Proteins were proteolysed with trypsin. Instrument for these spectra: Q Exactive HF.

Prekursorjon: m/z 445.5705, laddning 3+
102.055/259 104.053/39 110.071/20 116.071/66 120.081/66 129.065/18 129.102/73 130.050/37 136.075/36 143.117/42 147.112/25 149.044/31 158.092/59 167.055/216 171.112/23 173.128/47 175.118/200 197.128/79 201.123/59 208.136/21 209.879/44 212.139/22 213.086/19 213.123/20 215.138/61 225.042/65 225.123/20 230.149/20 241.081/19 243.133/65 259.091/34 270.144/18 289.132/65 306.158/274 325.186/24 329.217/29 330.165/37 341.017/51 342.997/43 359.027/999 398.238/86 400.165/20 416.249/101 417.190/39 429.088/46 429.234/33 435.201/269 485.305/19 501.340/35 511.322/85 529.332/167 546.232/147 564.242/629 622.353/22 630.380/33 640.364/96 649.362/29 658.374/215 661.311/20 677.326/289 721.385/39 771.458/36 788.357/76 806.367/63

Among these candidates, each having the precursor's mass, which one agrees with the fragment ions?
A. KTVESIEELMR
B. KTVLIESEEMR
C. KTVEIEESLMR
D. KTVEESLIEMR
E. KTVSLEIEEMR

The peptide is KTVSLEIEEMR (E). Compare the matched b and y ions: 6 for A, 7 for B, 4 for C, 5 for D and 12 for E.

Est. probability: 0.99
What each peak is:
* 175.118 = y1
* 306.158 = y2
* 435.201 = y3
* 564.242 = y4
* 677.326 = y5
* 806.367 = y6
* 230.149 = b2
* 329.217 = b3
* 416.249 = b4
* 529.332 = b5
* 658.374 = b6
* 771.458 = b7
* 158.092 = y1-17
* 289.132 = y2-17
* 417.190 = y3-18
* 546.232 = y4-18
* 330.165 = y5-18^2
* 788.357 = y6-18
* 212.139 = b2-18
* 213.123 = b2-17
* 398.238 = b4-18
* 511.322 = b5-18
* 640.364 = b6-18
* 501.340 = a5
* 630.380 = a6
* 173.128 = internal TV-28
* 201.123 = internal TV
* 215.138 = internal LE-28
* 225.123 = internal LE-18
* 241.081 = internal EE-18
* 243.133 = internal LE
* 259.091 = internal EE
* 429.234 = internal VSLE
* 102.055 = immonium E
* 104.053 = immonium M